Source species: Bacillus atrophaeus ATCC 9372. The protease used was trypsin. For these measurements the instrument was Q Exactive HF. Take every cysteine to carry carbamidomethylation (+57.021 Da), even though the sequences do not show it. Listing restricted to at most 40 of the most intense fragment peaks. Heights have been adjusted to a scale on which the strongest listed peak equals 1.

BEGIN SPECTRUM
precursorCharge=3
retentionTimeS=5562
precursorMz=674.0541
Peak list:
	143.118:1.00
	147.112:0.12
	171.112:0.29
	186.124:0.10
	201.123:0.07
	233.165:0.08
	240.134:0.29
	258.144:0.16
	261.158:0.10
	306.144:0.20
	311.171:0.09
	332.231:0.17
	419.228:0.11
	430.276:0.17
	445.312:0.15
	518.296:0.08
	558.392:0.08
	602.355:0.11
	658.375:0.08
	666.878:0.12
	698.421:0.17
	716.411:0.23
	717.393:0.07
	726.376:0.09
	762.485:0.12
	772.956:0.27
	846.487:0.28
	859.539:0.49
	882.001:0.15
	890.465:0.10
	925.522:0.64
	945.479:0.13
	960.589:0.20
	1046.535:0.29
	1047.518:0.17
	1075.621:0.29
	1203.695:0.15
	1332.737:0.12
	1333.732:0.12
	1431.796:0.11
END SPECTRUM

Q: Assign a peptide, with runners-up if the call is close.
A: GISAFIVEKDTPGFIIGKK (very strong)

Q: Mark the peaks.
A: 143.118 (a2); 147.112 (y1); 171.112 (b2); 186.124 (GK internal); 201.123 (IS internal); 233.165 (FI-CO internal); 240.134 (b3-H2O); 258.144 (b3); 261.158 (FI internal); 306.144 (SAF internal); 311.171 (b4-H2O); 332.231 (y3); 419.228 (ISAF internal); 430.276 (y8^2); 445.312 (y4); 558.392 (y5); 602.355 (y11^2); 658.375 (y12-NH3^2); 666.878 (y12^2); 716.411 (y13^2); 762.485 (y7); 772.956 (y14^2); 846.487 (y15^2); 859.539 (y8); 882.001 (y16^2); 925.522 (y17^2); 960.589 (y9); 1075.621 (y10); 1203.695 (y11); 1332.737 (y12); 1333.732 (y12 isotope); 1431.796 (y13)